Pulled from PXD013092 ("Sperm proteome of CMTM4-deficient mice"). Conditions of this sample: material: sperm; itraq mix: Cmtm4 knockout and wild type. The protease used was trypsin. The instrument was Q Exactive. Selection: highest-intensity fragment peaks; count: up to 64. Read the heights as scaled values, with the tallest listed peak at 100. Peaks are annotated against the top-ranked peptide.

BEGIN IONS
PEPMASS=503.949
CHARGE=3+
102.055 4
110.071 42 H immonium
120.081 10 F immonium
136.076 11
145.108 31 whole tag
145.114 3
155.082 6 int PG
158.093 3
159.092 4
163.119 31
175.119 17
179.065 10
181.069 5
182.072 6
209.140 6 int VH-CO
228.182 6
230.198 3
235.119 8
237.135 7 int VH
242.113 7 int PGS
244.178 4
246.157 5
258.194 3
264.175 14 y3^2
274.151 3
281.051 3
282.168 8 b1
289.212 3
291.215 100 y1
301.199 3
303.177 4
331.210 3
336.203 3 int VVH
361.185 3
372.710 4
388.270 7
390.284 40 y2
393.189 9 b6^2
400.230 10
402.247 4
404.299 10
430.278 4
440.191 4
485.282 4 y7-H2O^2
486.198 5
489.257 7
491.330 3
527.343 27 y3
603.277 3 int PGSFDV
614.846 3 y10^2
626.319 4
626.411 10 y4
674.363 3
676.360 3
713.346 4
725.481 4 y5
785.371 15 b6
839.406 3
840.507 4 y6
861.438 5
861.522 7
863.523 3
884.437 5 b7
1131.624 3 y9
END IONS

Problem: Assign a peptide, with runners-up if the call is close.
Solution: (itraq4)-HPGSFDVVHVK(itraq4) - 0.99